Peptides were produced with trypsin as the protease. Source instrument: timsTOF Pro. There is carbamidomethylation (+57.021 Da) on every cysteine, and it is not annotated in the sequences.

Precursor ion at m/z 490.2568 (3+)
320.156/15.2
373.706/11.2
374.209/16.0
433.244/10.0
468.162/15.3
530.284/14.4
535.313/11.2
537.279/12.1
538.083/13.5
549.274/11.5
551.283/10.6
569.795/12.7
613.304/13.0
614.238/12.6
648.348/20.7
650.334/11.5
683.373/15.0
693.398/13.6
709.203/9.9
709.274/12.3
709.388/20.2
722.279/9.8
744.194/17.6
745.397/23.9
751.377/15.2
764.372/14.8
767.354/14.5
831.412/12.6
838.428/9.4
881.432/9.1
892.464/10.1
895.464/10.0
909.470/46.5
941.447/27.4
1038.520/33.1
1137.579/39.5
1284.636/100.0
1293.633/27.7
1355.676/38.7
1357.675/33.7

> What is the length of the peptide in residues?
The peptide has 13 residues.

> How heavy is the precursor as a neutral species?
By the relation M = (m/z − 1.00728) × 3, M is 1467.749 Da.

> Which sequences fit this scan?
LAFVEAEVQHTPK
Confidence: 0.99
Alternative assignments: n/a

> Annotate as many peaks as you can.
613.304 (b11++); 709.388 (y6); 838.428 (y7); 909.470 (y8); 1137.579 (y10); 1284.636 (y11); 1355.676 (y12)

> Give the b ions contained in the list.
b11.

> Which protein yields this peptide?
V-ATPase proteolipid subunit C-like domain-containing protein (PDIGIT_LOCUS2039, A0A9W4XEQ4), residues 110 to 122.

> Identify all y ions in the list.
y6, y7, y8, y10, y11 and y12.

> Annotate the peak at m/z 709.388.
Ion y6 is the peak at m/z 709.388: the last 6 residues (VQHTPK), charge 1+.